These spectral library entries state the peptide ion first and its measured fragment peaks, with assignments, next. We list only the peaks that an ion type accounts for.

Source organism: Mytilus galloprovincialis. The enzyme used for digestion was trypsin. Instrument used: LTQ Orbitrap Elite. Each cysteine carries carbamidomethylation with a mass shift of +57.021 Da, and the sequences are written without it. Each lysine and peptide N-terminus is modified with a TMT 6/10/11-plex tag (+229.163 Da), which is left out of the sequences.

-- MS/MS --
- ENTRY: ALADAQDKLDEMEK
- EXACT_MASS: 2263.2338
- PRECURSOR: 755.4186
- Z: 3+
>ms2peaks
230.171;100 (tag ion), 273.213;14 (a1), 301.207;34 (b1), 376.276;22 (y1), 414.292;16 (b2),
485.329;9 (b3), 505.320;8 (y2), 600.357;60 (b4), 636.364;8 (y3), 765.402;24 (y4),
799.450;7 (b6), 880.433;30 (y5), 914.483;36 (b7), 993.511;13 (y6)
Assignment confidence: high, 99%